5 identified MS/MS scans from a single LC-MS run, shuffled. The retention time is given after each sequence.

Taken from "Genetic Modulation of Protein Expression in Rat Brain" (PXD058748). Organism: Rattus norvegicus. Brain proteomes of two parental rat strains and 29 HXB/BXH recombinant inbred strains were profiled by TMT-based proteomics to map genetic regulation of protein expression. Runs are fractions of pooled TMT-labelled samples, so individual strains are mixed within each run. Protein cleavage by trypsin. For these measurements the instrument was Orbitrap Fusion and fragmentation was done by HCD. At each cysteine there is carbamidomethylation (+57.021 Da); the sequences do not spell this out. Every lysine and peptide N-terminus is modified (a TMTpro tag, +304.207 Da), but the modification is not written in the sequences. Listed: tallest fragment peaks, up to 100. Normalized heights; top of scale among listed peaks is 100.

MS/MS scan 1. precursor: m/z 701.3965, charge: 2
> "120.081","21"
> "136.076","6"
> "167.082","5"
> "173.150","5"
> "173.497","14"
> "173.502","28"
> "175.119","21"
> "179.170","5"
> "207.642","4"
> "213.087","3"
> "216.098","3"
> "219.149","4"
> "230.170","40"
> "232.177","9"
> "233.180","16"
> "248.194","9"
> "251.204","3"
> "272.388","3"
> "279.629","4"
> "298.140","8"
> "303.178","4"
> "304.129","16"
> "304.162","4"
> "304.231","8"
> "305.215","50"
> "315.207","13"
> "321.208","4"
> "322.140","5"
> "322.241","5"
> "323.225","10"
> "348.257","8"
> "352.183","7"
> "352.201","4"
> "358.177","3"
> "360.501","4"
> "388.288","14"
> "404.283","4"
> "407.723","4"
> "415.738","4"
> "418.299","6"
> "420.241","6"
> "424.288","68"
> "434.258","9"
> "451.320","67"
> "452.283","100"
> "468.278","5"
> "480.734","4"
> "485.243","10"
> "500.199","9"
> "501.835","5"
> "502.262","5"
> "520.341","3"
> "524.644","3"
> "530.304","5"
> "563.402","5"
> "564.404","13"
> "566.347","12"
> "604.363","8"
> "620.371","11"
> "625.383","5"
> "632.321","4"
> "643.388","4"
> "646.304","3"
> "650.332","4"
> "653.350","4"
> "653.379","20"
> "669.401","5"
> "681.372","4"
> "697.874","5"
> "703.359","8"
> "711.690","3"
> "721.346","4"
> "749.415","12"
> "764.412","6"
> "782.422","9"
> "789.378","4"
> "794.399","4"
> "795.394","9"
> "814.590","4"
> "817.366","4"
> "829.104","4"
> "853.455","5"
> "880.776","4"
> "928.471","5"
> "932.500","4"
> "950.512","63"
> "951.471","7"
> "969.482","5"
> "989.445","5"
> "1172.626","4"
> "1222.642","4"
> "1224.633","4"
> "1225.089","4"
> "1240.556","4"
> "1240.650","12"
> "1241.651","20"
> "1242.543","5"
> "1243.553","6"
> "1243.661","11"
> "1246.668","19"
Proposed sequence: FPAESDK
Estimated probability: 0.99
Ion assignments: 120.081 immonium F | 298.140 PAE internal | 305.215 intact tag | 424.288 a1 | 451.320 y1 | 452.283 b1 | 500.199 PAESD internal | 566.347 y2 | 620.371 b3 | 653.379 y3 | 749.415 b4 | 764.412 y4-H2O | 782.422 y4 | 853.455 y5 | 932.500 y6-H2O | 950.512 y6 | 951.471 b6
Eluted at 36.8 min

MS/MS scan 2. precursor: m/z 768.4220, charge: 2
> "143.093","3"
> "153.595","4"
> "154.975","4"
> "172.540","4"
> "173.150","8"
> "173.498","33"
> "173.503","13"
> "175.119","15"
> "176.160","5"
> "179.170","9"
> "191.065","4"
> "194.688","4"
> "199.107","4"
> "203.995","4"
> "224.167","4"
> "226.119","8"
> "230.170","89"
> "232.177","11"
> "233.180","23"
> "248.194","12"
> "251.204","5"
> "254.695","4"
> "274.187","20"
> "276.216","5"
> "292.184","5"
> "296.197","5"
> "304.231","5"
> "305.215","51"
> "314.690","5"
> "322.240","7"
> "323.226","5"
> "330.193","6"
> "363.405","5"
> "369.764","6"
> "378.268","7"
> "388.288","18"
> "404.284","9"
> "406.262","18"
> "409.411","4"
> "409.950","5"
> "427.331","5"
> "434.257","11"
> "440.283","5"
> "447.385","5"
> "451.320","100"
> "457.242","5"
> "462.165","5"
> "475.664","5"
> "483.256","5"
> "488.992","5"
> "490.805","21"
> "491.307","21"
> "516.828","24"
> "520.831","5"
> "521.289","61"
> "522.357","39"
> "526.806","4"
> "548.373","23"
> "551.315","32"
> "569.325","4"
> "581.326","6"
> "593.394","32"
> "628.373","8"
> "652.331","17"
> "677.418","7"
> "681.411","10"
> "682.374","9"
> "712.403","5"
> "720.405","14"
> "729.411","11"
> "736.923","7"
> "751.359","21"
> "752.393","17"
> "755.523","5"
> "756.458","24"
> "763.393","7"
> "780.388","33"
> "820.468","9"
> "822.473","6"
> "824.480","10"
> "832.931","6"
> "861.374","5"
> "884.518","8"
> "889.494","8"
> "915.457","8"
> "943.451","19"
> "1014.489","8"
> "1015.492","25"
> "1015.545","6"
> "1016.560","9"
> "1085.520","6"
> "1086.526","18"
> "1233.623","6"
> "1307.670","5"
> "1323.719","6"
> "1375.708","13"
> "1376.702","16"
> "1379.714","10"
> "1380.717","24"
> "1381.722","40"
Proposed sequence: TDMQYAAK
Estimated probability: 0.99
Ion assignments: 305.215 intact tag | 378.268 a1 | 406.262 b1 | 451.320 y1 | 521.289 b2 | 522.357 y2 | 593.394 y3 | 652.331 b3 | 752.393 a4 | 756.458 y4 | 780.388 b4 | 884.518 y5 | 915.457 a5 | 943.451 b5 | 1014.489 b6 | 1085.520 b7
Eluted at 32.0 min

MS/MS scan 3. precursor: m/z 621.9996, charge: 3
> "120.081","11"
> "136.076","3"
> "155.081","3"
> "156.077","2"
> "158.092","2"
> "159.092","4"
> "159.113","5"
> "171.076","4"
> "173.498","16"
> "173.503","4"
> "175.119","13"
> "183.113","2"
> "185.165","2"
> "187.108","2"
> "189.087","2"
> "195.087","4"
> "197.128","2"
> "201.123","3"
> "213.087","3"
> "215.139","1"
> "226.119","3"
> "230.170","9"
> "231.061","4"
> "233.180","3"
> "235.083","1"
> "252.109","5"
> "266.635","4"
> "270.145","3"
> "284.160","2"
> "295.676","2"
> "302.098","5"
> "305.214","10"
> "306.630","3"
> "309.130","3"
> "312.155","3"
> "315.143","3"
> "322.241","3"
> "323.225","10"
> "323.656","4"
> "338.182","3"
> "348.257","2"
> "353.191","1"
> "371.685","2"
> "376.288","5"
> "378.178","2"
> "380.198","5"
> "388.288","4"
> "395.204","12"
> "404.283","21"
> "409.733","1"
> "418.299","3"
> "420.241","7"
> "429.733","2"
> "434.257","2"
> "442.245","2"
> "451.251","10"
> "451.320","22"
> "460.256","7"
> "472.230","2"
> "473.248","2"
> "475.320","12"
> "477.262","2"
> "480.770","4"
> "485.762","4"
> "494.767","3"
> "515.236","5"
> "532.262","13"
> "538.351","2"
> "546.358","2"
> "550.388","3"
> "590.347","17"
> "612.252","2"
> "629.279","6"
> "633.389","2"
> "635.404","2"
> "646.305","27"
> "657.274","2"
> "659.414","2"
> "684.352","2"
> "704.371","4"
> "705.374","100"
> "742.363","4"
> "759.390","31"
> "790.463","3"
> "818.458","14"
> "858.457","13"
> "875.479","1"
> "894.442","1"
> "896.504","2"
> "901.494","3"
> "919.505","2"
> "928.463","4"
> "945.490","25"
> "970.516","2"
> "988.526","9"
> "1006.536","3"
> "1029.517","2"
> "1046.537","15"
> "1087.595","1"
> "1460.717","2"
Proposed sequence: VADDLTSVINHGYR
Estimated probability: 0.99
Ion assignments: 136.076 immonium Y | 158.092 y1-NH3 | 159.113 SV-CO internal | 171.076 TS-H2O internal | 175.119 y1 | 187.108 SV internal | 189.087 TS internal | 195.087 HG internal | 197.128 LT-H2O internal | 215.139 LT internal | 231.061 DD internal | 252.109 NH internal | 266.635 y4++ | 302.098 ADD internal | 305.214 intact tag | 309.130 NHG internal | 315.143 y5-NH3++ | 323.656 y5++ | 338.182 y2 | 371.685 y6-NH3++ | 376.288 a1 | 378.178 y3-NH3 | 380.198 y6++ | 395.204 y3 | 404.283 b1 | 429.733 y7++ | 473.248 y8++ | 475.320 b2 | 515.236 y4-NH3 | 532.262 y4 | 590.347 b3 | 629.279 y5-NH3 | 646.305 y5 | 705.374 b4 | 742.363 y6-NH3 | 759.390 y6 | 790.463 a5 | 818.458 b5 | 858.457 y7 | 901.494 b6-H2O | 919.505 b6 | 928.463 y8-NH3 | 945.490 y8 | 988.526 b7-H2O | 1006.536 b7 | 1029.517 y9-NH3 | 1046.537 y9 | 1087.595 b8-H2O | 1460.717 y13
Eluted at 72.9 min

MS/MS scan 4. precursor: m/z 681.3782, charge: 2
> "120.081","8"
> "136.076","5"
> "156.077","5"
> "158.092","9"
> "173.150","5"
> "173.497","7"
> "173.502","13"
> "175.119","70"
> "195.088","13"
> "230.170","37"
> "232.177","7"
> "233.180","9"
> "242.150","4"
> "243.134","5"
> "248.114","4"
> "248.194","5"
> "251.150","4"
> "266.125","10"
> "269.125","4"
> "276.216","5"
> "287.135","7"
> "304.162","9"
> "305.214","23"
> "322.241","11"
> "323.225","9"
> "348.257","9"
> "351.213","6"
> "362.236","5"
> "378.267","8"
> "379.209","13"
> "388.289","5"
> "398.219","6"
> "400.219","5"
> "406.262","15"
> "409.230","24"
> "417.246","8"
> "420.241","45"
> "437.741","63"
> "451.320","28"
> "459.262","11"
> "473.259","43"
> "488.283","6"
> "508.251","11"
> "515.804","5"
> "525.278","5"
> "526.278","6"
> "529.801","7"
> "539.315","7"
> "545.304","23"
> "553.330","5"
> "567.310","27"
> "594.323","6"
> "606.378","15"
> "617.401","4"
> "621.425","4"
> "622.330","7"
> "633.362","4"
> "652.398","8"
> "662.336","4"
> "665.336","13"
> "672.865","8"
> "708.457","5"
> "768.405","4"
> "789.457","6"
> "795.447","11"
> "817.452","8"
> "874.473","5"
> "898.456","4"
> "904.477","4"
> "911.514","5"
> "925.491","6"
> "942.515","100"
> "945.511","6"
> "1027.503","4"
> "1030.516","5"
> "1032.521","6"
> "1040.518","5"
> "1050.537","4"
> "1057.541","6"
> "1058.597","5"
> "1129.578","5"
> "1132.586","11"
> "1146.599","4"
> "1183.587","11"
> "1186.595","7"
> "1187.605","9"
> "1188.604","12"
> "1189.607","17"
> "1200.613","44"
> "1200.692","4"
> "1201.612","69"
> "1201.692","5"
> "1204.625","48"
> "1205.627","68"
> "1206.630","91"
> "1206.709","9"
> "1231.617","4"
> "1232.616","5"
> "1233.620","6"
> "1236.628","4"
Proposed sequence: DFLHGALER
Estimated probability: 0.99
Ion assignments: 120.081 immonium F | 158.092 y1-NH3 | 175.119 y1 | 242.150 GAL internal | 266.125 HGA internal | 287.135 y2-NH3 | 304.162 y2 | 305.214 intact tag | 379.209 LHGA internal | 398.219 FLH internal | 400.219 y3-NH3 | 409.230 b4++ | 417.246 y3 | 420.241 b1 | 437.741 b5++ | 473.259 b6++ | 488.283 y4 | 529.801 b7++ | 539.315 a2 | 545.304 y5 | 567.310 b2 | 594.323 b8++ | 652.398 a3 | 665.336 y6-NH3 | 672.865 prec-NH3++ | 789.457 a4 | 795.447 y7 | 817.452 b4 | 874.473 b5 | 925.491 y8-NH3 | 942.515 y8 | 945.511 b6 | 1058.597 b7
Eluted at 47.7 min

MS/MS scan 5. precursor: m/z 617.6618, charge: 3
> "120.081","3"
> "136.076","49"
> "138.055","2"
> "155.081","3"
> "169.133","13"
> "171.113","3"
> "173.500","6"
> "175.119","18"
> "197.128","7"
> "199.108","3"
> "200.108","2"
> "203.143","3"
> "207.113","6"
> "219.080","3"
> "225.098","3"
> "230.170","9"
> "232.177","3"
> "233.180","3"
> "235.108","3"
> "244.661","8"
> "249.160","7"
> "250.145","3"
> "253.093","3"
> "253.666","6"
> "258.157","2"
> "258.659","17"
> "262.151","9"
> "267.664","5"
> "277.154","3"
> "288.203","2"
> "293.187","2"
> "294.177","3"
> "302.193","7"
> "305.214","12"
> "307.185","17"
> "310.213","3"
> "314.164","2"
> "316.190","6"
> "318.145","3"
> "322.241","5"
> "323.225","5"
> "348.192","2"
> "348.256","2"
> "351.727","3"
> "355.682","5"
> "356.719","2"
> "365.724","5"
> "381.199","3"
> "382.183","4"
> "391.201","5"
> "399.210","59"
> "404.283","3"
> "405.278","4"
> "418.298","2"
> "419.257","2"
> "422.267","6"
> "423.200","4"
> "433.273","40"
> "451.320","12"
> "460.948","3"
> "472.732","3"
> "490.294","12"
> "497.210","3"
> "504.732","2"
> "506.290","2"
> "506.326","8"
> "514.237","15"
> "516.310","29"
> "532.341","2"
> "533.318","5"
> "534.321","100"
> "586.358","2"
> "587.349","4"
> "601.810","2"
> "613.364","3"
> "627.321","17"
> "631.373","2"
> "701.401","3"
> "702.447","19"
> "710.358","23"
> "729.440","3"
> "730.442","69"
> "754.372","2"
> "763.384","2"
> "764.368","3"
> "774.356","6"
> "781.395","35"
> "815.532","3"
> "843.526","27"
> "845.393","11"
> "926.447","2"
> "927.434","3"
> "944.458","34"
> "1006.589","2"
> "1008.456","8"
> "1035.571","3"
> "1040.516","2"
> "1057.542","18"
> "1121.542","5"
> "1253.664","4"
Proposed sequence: QTPVLYAM(ox)LDHSR
Estimated probability: 0.99
Ion assignments: 136.076 immonium Y | 169.133 PV-CO internal | 171.113 TP-CO internal | 175.119 y1 | 197.128 PV internal | 199.108 TP internal | 200.108 y3++ | 207.113 YA-CO internal | 219.080 AM(ox) internal | 225.098 HS internal | 235.108 YA internal | 249.160 LY-CO internal | 253.093 DH internal | 262.151 y2 | 277.154 LY internal | 305.214 intact tag | 310.213 PVL internal | 314.164 y5++ | 348.192 LYA internal | 381.199 y3-H2O | 382.183 y3-NH3 | 391.201 y7-CH4SO++ | 399.210 y3 | 405.278 a1 | 423.200 y7++ | 433.273 b1 | 472.732 y8-CH4SO++ | 497.210 y4-NH3 | 504.732 y8++ | 506.326 a2 | 514.237 y4 | 516.310 b2-H2O | 534.321 b2 | 613.364 b3-H2O | 627.321 y5 | 631.373 b3 | 702.447 a4 | 710.358 y6-CH4SO | 730.442 b4 | 774.356 y6 | 781.395 y7-CH4SO | 815.532 a5 | 843.526 b5 | 845.393 y7 | 944.458 y8-CH4SO | 1006.589 b6 | 1008.456 y8 | 1057.542 y9-CH4SO | 1121.542 y9 | 1253.664 y11-CH4SO
Eluted at 47.4 min